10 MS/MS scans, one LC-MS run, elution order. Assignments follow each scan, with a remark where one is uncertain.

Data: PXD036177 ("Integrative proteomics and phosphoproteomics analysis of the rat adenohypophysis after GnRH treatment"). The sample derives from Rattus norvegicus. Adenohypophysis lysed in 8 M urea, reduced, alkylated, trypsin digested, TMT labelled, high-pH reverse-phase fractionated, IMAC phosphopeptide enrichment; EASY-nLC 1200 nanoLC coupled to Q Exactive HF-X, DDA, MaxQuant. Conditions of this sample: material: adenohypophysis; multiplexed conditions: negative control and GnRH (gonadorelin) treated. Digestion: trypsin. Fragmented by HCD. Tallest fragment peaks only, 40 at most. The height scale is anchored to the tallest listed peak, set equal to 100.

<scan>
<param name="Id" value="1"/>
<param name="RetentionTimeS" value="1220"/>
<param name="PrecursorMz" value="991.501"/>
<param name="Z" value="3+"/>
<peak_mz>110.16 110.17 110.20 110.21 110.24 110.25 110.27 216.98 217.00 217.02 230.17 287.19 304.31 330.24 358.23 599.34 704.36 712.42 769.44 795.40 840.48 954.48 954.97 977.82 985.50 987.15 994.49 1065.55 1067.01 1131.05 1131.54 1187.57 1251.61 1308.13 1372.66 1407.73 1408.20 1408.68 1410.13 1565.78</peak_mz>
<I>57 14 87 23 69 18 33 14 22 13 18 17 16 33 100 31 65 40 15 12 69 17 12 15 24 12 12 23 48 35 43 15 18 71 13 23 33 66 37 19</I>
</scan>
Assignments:
mz,ion
795.40,y9
994.49,y12 +GAA
1065.55,y13 +A
1251.61,y15 +GE
1407.73,y16 +R
704.36,y16++
1067.01,y25++
1131.05,y27++ +GA
1187.57,y28++ +I
1308.13,y31++ +P[Oxidation]GA
287.19,b1 +[TMT6plex]-G
358.23,b2 +A
599.34,b5 +P[Oxidation]GA
712.42,b6 +I
769.44,b7 +G
840.48,b8 +A
1565.78,b17
954.48,b20++ +RGE
330.24,a2
985.50,precursor-H2O+++
230.17,cleaved tag
Assignment: [TMT6plex]-GAP[Oxidation]GAIGAP[Oxidation]GPAGASGDRGEAGAAGPSGPAGPR (35%)

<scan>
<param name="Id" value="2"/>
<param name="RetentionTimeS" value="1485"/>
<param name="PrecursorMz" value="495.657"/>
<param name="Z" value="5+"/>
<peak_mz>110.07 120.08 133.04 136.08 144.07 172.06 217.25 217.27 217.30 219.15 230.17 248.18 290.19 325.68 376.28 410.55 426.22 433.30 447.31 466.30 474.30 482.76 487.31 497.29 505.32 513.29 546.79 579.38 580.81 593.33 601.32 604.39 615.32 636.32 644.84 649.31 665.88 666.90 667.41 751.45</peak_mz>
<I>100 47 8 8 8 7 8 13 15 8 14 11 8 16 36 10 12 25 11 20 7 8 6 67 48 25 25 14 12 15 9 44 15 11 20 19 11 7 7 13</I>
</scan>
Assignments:
mz,ion
376.28,y1 +K[TMT6plex]
433.30,y2 +G
593.33,y3 +C[Carbamidomethyl]
487.31,b3 +[TMT6plex]-TGV
649.31,b10++
580.81,y9-NH3++
110.07,immonium H
133.04,immonium C(cam)
136.08,immonium Y
230.17,cleaved tag
Assignment: [TMT6plex]-TGVHHYSGNN[Deamidated]IELGTAC[Carbamidomethyl]GK[TMT6plex] (35%); alternatively [TMT6plex]-TGVHHYSGN[Deamidated]NIELGTAC[Carbamidomethyl]GK[TMT6plex] (30%)

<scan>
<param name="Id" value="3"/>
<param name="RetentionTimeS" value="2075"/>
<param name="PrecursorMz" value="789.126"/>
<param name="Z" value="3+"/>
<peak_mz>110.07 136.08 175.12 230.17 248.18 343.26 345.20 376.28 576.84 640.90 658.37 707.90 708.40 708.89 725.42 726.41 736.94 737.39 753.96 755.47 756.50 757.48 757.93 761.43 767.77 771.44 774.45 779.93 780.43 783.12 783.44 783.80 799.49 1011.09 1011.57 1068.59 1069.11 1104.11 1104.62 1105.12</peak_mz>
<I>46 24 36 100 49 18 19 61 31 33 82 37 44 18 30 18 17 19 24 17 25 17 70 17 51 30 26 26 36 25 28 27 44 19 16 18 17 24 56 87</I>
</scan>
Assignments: no assignments
Assignment: none found

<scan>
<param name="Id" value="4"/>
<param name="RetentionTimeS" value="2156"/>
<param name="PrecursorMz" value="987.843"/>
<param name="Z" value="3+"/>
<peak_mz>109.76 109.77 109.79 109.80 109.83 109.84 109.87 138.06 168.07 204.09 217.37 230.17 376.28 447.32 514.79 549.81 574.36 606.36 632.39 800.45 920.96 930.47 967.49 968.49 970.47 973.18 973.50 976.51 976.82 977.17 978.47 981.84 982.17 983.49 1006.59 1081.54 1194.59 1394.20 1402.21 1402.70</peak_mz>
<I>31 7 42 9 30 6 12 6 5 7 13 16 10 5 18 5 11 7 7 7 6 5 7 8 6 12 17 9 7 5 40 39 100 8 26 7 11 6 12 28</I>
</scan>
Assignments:
mz,ion
376.28,y1 +K[TMT6plex]
447.32,y2 +A
632.39,y4 +GQ
1006.59,y7 +FQV
1081.54,y17++
1194.59,y19++ +PE
574.36,b3 +[TMT6plex]-TSR
800.45,b5 +PE
549.81,b8++ +NAI
606.36,b9++ +I
920.96,b14++
978.47,b15++ +D
968.49,b7-NH3
981.84,precursor-H2O+++
982.17,precursor-NH3+++
230.17,cleaved tag
Assignment: [TMT6plex]-TSRPENAIIYSNNEDFQVGQAK[TMT6plex], carrying a sodium ion in place of a proton (+21.982 Da) at an undetermined site (40%)

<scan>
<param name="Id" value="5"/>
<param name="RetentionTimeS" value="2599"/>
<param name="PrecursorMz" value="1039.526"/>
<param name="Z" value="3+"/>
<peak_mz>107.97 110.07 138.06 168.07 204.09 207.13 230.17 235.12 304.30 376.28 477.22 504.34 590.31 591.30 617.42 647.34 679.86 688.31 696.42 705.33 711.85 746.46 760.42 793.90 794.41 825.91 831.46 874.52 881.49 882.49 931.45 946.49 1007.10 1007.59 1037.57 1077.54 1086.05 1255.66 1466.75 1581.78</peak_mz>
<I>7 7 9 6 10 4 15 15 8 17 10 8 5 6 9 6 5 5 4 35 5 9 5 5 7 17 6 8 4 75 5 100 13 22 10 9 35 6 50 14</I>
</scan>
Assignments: no assignments
Assignment: unassigned

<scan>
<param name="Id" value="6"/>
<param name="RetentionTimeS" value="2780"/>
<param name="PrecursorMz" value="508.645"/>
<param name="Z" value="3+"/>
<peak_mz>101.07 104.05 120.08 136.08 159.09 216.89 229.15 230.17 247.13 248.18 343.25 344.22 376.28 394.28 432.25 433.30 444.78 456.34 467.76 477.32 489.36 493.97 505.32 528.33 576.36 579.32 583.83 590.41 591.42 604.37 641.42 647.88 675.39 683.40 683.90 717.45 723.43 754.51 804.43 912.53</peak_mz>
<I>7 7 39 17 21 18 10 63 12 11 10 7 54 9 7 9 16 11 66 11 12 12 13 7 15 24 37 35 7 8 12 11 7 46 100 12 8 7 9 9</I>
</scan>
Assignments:
mz,ion
376.28,y1 +K[TMT6plex]
477.32,y2 +T
590.41,y3 +L
344.22,b1 +[TMT6plex]-N
101.07,immonium Q
230.17,cleaved tag
Assignment: [TMT6plex]-NLLQVDLTK[TMT6plex] and a sodium ion in place of a proton (+21.982 Da), position not fixed by the fragments (40%); alternatively [TMT6plex]-LLFREMEK[TMT6plex] (20%)

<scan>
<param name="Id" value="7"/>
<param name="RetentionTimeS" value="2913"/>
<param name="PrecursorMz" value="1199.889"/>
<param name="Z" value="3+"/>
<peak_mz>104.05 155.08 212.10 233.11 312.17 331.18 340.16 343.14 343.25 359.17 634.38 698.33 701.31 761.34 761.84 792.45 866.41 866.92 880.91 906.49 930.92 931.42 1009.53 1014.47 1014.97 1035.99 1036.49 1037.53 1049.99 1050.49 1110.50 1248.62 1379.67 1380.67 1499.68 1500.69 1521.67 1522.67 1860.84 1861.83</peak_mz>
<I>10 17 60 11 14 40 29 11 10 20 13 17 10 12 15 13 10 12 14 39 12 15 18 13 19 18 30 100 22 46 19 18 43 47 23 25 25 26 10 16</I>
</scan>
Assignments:
mz,ion
233.11,y2 +VD
1521.67,y16
343.25,b1 +[TMT6plex]-L
634.38,b3 +YQ
792.45,b5 +SA
906.49,b7 +GG
1037.53,b8 +M
1248.62,b11 +PGG
1379.67,b12 +M
1009.53,a8
212.10,int. PGG
340.16,int. PGGGA
343.14,int. GGMP
359.17,int. PGGF
104.05,immonium M
1380.67,b12 M+1
1522.67,y16 M+1
Assignment: [TMT6plex]-LYQSAGGMPGGMPGGFPGGGAPPSGGASSGPTIEEVD with a sodium ion in place of a proton (+21.982 Da) (unlocalised) (40%)

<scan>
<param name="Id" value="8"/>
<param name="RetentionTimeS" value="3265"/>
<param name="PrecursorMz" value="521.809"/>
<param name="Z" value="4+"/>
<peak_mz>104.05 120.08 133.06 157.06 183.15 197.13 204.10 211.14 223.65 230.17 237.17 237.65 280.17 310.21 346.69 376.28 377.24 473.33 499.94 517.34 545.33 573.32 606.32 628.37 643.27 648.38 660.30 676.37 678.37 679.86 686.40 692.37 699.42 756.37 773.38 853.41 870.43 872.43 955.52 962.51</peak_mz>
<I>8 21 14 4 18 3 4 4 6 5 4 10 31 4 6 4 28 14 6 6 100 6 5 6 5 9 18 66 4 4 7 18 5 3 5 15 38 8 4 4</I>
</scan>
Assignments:
mz,ion
376.28,y1 +K[TMT6plex]
473.33,y2 +P
237.17,y2++
699.42,y4 +PE
573.32,b3 +[TMT6plex]-LDD
686.40,b4 +I
962.51,b6 +FE
120.08,immonium F
230.17,cleaved tag
Assignment: [TMT6plex]-LDDIFEPVLIPEPK[TMT6plex] selected as M+1 (70%)

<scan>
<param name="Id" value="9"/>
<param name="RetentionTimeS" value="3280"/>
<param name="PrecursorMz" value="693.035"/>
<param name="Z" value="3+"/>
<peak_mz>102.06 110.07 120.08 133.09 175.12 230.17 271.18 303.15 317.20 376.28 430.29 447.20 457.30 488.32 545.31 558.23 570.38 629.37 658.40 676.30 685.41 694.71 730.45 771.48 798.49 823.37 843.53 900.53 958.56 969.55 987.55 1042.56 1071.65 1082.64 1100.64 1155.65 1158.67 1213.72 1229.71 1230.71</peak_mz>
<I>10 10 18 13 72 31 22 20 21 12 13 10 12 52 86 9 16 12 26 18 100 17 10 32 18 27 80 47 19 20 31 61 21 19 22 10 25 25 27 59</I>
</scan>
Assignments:
mz,ion
303.15,y2 +HF
447.20,y4 +GS
676.30,y6 +TQ
823.37,y7 +F
457.30,b2 +[TMT6plex]-QV
570.38,b3 +L
685.41,b4 +D
798.49,b5 +L
1042.56,b7 +ED
1155.65,b8 +L
558.23,y5-NH3
102.06,immonium E
110.07,immonium H
120.08,immonium F
230.17,cleaved tag
Assignment: [TMT6plex]-QVLDLEDLVFTQGSHF (99%)
Elemental formula: C92[13C]4H146N21[15N]O29 | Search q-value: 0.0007

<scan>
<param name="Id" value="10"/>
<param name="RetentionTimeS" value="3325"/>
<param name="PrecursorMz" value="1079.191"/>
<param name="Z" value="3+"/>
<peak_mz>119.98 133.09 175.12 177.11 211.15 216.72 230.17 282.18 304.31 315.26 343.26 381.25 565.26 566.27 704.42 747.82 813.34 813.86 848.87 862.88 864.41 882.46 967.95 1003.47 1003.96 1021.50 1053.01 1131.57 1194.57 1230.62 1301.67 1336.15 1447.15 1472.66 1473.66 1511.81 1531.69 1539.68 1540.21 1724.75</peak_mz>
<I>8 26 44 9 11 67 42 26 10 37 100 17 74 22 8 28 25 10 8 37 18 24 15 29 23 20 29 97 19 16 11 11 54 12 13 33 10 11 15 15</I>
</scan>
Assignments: no assignments
Assignment: unassigned